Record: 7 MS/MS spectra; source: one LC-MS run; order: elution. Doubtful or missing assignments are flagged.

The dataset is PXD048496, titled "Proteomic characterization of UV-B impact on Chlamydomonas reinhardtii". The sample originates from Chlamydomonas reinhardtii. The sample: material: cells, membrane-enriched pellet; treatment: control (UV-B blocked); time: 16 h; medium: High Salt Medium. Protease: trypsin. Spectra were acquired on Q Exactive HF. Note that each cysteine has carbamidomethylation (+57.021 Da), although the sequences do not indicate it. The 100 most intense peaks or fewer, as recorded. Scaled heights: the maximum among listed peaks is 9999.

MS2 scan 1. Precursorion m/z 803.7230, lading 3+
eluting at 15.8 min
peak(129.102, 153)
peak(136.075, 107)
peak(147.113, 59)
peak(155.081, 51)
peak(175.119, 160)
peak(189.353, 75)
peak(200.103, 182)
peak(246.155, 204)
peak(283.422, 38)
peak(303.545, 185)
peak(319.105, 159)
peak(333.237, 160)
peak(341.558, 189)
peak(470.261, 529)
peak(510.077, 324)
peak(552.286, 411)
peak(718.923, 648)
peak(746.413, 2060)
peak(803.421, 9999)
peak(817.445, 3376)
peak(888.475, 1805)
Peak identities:
175.119 → y1 +R
246.155 → y2 +A
746.413 → y8
817.445 → y9 +A
888.475 → y10 +A
200.103 → b3 +GAA
136.075 → imm. Y
Candidate: GAAYAGSGTSAAAAGGGGGGAAAGSSGLVAR at M+1 [60%]

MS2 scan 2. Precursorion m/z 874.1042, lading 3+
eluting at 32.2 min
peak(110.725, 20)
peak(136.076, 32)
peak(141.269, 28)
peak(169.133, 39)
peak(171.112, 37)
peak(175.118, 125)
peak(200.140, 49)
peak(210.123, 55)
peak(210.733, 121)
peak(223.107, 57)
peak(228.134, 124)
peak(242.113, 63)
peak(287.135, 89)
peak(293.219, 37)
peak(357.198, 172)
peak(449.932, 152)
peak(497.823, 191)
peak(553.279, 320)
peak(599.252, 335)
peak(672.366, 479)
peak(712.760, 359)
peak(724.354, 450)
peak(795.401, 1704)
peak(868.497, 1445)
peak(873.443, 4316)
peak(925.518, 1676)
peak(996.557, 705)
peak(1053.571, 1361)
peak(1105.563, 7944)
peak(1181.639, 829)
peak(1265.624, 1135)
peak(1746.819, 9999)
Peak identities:
175.118 → y1 +R
672.366 → y8
868.497 → y10 +PV
925.518 → y11 +G
996.557 → y12 +A
1053.571 → y13 +G
1181.639 → y15 +GA
242.113 → b3 +GPS
228.134 → int(GGL)
Candidate: GPSPSGGAAGAAGAAEVEGAGAGPVAAGGGLAR at M+2 [60%]

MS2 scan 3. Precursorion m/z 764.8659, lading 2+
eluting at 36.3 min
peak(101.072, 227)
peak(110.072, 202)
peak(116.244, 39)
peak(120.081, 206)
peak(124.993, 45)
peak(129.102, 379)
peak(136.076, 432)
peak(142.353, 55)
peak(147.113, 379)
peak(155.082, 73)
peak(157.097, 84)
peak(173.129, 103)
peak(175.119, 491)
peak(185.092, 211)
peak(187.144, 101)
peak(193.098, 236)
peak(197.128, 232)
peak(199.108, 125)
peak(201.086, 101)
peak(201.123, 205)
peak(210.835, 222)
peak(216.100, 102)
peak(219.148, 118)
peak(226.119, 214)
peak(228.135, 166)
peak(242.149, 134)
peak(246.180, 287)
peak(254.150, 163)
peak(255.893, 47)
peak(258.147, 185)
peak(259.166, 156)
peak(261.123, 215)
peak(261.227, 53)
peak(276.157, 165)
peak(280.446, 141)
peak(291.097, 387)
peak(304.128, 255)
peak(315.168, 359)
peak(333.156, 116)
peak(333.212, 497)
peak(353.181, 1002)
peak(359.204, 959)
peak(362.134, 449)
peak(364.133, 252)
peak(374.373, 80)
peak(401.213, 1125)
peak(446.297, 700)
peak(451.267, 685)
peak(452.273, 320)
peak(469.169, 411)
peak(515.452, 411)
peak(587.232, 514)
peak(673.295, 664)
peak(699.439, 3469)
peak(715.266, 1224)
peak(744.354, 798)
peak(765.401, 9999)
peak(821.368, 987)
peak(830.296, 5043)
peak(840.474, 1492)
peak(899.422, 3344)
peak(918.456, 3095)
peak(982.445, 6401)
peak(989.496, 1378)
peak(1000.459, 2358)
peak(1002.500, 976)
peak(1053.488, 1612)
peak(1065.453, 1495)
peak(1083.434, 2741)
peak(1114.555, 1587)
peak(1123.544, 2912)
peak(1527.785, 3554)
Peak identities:
147.113 → y1 +K
246.180 → y2 +V
333.212 → y3 +S
446.297 → y4 +L
699.439 → y7 +PGV
291.097 → b2 +(+27.99)-DF
362.134 → b3 +A
715.266 → b6 +SHE
830.296 → b7 +D
1083.434 → b10 +PGV
129.102 → y1-H2O
254.150 → int(PGV)
469.169 → int(SHED)
110.072 → imm. H
120.081 → imm. F
Candidate: (+27.99)-DFASHEDPGVLSVK [90%]
Monoisotopic mass: 1527.7205 Da
Intensity explained: 24%

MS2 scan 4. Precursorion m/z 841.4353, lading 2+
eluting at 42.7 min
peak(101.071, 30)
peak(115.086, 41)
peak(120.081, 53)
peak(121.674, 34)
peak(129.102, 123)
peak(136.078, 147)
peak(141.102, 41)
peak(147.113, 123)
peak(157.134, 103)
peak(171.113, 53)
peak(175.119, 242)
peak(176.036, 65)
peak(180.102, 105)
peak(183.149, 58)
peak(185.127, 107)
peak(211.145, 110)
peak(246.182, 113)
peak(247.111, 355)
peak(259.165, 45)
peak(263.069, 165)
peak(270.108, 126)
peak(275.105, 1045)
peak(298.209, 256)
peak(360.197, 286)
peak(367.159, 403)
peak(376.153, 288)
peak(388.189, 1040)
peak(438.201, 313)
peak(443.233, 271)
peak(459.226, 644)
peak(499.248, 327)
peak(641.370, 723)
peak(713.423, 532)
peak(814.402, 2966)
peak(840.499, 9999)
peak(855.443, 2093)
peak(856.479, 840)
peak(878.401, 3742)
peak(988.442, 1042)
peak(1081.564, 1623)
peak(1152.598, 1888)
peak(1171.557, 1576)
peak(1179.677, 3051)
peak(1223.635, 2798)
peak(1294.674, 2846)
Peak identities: no assignments
Candidate: not identified

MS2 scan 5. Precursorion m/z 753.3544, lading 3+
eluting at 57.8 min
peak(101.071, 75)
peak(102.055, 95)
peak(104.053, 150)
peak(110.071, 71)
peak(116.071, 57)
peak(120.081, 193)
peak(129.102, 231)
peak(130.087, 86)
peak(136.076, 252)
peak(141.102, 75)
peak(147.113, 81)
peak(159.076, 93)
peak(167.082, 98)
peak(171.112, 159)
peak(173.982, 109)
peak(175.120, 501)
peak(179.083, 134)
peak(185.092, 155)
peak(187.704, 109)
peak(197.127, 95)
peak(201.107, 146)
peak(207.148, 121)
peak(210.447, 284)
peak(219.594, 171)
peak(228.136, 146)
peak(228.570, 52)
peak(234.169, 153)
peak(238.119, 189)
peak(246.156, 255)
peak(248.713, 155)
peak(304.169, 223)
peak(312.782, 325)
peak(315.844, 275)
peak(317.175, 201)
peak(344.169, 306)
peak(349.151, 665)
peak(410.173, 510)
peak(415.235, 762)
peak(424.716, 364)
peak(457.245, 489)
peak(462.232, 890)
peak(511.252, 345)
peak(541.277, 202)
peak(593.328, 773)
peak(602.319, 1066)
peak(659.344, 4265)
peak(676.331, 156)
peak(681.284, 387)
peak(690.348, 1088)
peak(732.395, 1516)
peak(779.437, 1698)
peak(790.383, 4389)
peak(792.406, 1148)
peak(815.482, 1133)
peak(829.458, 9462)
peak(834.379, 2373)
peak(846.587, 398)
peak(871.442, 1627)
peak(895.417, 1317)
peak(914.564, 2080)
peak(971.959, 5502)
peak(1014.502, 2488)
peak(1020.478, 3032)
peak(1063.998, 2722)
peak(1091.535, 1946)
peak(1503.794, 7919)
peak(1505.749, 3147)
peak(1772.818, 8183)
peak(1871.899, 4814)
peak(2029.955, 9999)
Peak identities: no assignments
Candidate: unidentified

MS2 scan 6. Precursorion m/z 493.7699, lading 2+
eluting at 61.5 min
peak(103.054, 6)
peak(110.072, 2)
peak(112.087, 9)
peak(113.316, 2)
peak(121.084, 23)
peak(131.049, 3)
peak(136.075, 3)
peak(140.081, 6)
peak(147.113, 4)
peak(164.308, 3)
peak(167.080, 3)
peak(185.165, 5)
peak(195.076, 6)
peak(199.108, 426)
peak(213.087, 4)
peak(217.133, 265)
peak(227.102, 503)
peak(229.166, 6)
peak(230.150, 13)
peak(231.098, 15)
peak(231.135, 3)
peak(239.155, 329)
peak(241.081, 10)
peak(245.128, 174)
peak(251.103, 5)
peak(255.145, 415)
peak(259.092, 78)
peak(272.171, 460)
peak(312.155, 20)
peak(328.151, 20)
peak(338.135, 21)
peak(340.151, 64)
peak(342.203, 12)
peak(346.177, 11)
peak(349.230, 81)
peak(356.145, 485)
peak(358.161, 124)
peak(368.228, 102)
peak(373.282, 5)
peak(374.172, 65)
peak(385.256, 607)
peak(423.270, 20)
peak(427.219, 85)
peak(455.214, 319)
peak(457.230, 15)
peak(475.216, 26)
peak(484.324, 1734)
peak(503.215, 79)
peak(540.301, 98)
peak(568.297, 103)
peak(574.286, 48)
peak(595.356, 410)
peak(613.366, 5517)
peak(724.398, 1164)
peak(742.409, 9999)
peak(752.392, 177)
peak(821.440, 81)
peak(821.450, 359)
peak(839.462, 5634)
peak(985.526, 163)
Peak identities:
272.171 → y2 +PR
385.256 → y3 +L
484.324 → y4 +V
613.366 → y5 +E
742.409 → y6 +E
839.462 → y7 +P
245.128 → b2 +FP
374.172 → b3 +E
503.215 → b4 +E
255.145 → y2-NH3
368.228 → y3-NH3
595.356 → y5-H2O
724.398 → y6-H2O
821.450 → y7-H2O
217.133 → a2
346.177 → a3
475.216 → a4
199.108 → int(PE-CO)
227.102 → int(PE)
231.098 → int(EE-CO)
241.081 → int(EE-H2O)
259.092 → int(EE)
338.135 → int(PEE-H2O)
340.151 → int(EEV-H2O)
342.203 → int(EVL)
356.145 → int(PEE)
358.161 → int(EEV)
455.214 → int(PEEV)
568.297 → int(PEEVL)
112.087 → imm. R-NH3
Candidate: FPEEVLPR [99%]
Monoisotopic mass: 985.5233 Da
Intensity explained: 96%

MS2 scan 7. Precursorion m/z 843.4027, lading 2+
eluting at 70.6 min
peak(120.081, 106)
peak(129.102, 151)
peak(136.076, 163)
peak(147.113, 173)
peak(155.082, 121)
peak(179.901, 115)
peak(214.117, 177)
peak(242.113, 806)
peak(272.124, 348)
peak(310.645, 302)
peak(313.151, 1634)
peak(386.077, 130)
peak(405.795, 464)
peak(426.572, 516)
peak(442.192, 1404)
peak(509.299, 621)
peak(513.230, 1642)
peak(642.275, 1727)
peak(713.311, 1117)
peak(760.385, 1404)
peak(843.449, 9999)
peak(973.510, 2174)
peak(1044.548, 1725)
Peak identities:
147.113 → y1 +K
760.385 → y8
973.510 → y11 +AAA
1044.548 → y12 +A
242.113 → b3 +(+27.99)-AAA
313.151 → b4 +A
442.192 → b5 +E
513.230 → b6 +A
642.275 → b7 +E
713.311 → b8 +A
129.102 → y1-H2O
214.117 → a3
272.124 → int(AAE)
Candidate: (+27.99)-AAAAEAEAAAAAAAEAEAK [40%]